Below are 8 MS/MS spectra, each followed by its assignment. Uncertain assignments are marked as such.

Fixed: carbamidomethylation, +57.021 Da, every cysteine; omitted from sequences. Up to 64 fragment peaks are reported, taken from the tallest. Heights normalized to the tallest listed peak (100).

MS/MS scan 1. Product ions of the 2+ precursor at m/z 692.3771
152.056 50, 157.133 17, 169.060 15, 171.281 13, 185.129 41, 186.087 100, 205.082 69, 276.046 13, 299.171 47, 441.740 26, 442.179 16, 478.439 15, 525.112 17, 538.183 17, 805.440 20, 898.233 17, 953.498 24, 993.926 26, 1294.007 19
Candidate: GQLVQDQIALLAD 85%
Modified residues: none
Precursor error: -0.6 ppm
Share of listed intensity explained: 56%
Cleavages seen: 4 of 12
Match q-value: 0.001
Precursor neutral mass: 1382.740 Da
Peak annotations:
186.09	b2
205.08	y2
299.17	b3
185.13	internal-IA
953.50	b9
157.13	internal-IA-28
169.06	b2-17

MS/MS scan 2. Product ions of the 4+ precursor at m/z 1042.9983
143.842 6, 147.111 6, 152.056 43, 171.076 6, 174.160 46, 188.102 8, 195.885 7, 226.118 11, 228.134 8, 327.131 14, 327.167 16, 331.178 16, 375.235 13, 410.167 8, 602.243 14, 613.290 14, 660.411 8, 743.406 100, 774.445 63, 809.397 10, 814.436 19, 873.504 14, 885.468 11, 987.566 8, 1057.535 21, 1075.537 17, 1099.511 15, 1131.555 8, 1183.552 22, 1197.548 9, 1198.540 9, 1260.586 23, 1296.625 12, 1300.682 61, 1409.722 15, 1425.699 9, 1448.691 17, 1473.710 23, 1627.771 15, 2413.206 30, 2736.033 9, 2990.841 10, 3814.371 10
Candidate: GESASSTPQTPNDPETGVQTANEIRNDAPESNVNTALSIR picked at isotope +1 55%
Precursor neutral mass: 4167.964 Da (M+1 peak)
Peak annotations:
774.45	y7
1300.68	y12
2413.21	y22
327.17	internal-TPQ
327.13	b4-18
873.50	y8
602.24	b7-18
375.24	y3
660.41	y6
987.57	y9

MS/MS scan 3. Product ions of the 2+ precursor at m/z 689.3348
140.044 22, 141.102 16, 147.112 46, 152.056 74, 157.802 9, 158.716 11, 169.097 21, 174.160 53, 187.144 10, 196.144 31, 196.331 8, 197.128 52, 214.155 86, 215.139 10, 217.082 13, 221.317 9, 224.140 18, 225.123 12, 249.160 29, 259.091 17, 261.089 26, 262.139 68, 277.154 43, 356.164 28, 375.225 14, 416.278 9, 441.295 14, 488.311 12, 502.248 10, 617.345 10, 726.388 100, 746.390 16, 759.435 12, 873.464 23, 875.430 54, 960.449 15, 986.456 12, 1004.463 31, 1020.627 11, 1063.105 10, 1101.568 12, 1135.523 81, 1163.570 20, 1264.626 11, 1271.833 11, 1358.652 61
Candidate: QLMEEEELLDK picked at isotope +1 99%
Modified residues: none
Share of listed intensity explained: 39%
Cleavages seen: 9 of 10
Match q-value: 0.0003
Precursor neutral mass: 1376.655 Da (M+1 peak)
Peak annotations:
214.16	a2
1135.52	y9
262.14	y2
875.43	y7
147.11	y1
1004.46	y8
356.16	b3-17
224.14	b2-18
746.39	y6
375.23	y3
986.46	y8-18
225.12	b2-17
488.31	y4
617.35	y5

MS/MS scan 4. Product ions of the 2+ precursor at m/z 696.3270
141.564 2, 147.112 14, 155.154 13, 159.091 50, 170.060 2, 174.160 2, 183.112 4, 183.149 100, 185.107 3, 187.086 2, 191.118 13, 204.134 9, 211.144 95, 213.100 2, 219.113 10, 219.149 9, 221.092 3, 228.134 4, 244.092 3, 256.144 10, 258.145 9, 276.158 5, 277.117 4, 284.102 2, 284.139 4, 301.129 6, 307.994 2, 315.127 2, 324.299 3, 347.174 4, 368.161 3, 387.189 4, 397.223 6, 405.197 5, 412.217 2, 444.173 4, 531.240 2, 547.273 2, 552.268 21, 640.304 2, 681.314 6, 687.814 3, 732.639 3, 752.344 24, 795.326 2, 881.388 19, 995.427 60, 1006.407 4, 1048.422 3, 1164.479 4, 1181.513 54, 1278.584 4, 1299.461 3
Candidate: (+26)-IAWNEAEFEEK 80%
Precursor neutral mass: 1390.639 Da
Peak annotations:
183.15	a2
211.14	b2
995.43	y8
1181.51	y9
159.09	imm W
752.34	y6
552.27	y4
881.39	y7
147.11	y1
258.15	y2-18
397.22	b3
681.31	y5
301.13	internal-WN
405.20	y3
276.16	y2
277.12	internal-EF
1164.48	y9-17
387.19	y3-18
444.17	internal-NEAE
687.81	parent-17(2+)
244.09	internal-NE
368.16	y6-17(2+)
315.13	internal-NEA
640.30	b5

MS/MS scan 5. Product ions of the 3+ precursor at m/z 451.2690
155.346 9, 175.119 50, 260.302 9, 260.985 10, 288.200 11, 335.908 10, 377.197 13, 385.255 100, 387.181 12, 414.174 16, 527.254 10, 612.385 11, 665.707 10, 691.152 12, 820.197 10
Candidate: EFHLVINLPIR picked at isotope +1 99%
Modified residues: none
Share of listed intensity explained: 68%
Cleavages seen: 6 of 10
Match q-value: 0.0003
Precursor neutral mass: 1350.785 Da (M+1 peak)
Peak annotations:
385.26	y3
175.12	y1
414.17	b3
612.39	y5
288.20	y2
527.25	b4

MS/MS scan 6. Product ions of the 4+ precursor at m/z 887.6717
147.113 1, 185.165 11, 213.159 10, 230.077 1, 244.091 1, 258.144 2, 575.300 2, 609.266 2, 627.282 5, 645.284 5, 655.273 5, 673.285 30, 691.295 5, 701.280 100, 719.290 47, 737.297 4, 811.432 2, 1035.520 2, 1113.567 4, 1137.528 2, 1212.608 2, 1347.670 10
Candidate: IVVSGNSLTNDAADQYESMEQFIHSHVADIEK 60%
Precursor neutral mass: 3546.658 Da
Peak annotations:
185.17	a2
213.16	b2
575.30	y5
1035.52	y9
258.14	y2-18
811.43	y7
147.11	y1

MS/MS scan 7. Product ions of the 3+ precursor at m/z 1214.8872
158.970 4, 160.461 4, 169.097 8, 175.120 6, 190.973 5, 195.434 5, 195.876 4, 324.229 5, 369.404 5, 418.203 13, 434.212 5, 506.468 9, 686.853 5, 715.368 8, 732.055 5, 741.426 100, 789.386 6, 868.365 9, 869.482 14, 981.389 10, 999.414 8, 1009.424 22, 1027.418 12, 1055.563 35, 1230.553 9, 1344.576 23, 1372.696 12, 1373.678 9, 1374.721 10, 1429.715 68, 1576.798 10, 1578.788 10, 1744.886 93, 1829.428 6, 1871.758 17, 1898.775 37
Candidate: YGGRPSYGGGGYGN(deam)GGGYGYPAFGPGYWQPLIQDR 80%
Precursor neutral mass: 3641.640 Da
Peak annotations:
741.43	y6
1744.89	y15
1429.72	y12
1898.78	b20
1055.56	y8
1344.58	b14
869.48	y7
418.20	y3
1372.70	y11
1576.80	y13
868.37	b19(2+)
715.37	y12(2+)
169.10	internal-PA
175.12	y1
686.85	y11(2+)
434.21	b4
324.23	internal-PLI

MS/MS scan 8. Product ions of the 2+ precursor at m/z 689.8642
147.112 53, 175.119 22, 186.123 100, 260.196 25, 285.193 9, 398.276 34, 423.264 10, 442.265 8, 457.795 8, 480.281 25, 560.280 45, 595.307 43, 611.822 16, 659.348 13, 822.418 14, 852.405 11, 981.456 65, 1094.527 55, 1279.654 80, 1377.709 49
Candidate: VGKLEQEN(deam)GYLK 98%
Modified residues: deamidation on N8
Precursor error: -0.1 ppm
Share of listed intensity explained: 83%
Cleavages seen: 10 of 11
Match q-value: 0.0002
Precursor neutral mass: 1377.714 Da
Peak annotations:
186.12	internal-GK
1279.65	y11
981.46	y8
1094.53	y9
147.11	y1
560.28	b10(2+)
595.31	y5
398.28	b4
260.20	y2
480.28	y4
611.82	y10(2+)
852.41	y7
423.26	y3
285.19	b3

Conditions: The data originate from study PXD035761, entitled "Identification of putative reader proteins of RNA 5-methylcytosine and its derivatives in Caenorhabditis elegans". Organism of origin: Caenorhabditis elegans. The enzyme used for digestion was trypsin. The experiment used Q Exactive as its mass spectrometer. The software merged each recognised isotope cluster into one peak at charge 1.